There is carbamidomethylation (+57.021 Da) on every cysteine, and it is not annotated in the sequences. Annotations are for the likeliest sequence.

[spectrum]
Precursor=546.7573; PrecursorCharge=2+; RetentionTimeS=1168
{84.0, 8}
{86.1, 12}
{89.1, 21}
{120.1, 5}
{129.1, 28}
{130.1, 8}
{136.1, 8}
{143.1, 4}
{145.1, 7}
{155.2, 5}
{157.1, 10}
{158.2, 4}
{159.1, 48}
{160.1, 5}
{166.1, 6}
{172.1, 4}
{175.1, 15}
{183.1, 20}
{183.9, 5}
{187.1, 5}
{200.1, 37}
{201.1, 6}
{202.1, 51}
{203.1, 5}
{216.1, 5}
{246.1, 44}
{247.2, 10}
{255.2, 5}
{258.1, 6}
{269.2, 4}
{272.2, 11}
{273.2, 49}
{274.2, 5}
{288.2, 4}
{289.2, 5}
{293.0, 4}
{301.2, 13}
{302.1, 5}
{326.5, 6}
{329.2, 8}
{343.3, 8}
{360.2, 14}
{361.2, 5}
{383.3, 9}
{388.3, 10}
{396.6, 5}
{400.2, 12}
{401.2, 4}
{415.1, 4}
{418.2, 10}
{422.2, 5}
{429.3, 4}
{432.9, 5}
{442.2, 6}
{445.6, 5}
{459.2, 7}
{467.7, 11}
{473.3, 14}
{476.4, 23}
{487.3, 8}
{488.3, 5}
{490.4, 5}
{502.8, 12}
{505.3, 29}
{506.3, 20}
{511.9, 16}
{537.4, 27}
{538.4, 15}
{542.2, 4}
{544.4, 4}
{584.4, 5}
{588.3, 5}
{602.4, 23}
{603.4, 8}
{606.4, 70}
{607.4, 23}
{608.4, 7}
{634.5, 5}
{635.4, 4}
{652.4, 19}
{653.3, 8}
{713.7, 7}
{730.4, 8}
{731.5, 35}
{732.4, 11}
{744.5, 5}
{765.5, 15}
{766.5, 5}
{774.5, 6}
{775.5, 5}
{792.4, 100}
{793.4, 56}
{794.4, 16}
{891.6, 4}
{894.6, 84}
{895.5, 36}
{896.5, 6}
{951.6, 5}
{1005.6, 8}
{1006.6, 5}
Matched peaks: [(145.1, "b2"), (157.1, "y1-H2O"), (159.1, "imm W"), (175.1, "y1"), (202.1, "b3"), (246.1, "y2"), (273.2, "a4"), (301.2, "b4"), (343.3, "y3-H2O"), (361.2, "y3"), (400.2, "y4-H2O"), (418.2, "y4"), (459.2, "a5"), (487.3, "b5"), (505.3, "y5"), (606.4, "y6"), (607.4, "y6 13C"), (792.4, "y7"), (793.4, "y7 13C"), (891.6, "y8"), (1005.6, "y10"), (1006.6, "y10 13C")]
Sequences that fit:
  SGGVWTSGDAR	99%
Modified residues: none | Calculated monoisotopic mass: 1091.4996 Da | Matched intensity: 41% | Bond coverage: 10 of 10 | Protein: Uncharacterized protein (TGME49_209200, S8GUR6) | Taxon: Toxoplasma gondii | Order not shown by the fragments: none

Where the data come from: The biological material was derived from Toxoplasma gondii. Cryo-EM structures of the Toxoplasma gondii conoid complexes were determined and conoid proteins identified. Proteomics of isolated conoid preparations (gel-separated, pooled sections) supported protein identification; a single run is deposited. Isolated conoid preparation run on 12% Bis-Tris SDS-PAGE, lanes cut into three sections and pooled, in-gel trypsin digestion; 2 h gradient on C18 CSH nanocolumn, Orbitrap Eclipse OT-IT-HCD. The digestion used trypsin. Run on Orbitrap Eclipse. Fragment tolerance: 0.5 m/z.